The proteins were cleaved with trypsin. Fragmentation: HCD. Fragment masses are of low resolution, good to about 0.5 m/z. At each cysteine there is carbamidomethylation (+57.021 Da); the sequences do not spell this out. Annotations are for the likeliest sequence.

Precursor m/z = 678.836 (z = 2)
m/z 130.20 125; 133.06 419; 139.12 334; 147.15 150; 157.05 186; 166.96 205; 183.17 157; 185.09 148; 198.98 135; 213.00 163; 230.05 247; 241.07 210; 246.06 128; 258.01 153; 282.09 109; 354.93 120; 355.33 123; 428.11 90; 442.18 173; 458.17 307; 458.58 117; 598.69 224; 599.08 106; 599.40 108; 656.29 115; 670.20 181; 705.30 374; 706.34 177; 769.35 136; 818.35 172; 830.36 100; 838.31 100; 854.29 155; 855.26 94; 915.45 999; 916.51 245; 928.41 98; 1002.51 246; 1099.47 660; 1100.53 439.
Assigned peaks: 147.15 y1 | 246.06 y2 | 705.30 y6 | 818.35 y7 | 915.45 y8 | 458.17 y8++ | 1002.51 y9 | 1099.47 y10 | 598.69 y11++ | 258.01 b2 | 442.18 b4 | 133.06 a1 | 230.05 a2 | 706.34 y6 isotope | 916.51 y8 isotope | 1100.53 y10 isotope
Putative IDs:
1. CPPSPLGCELVK - 0.99
PTMs: only the fixed ones; Molecular formula: C58H97N15O18S2; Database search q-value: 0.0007; Neutral mass: 1355.657 Da; Peptide ends: one end was not made by the enzyme; Order taken from the database: G7-L10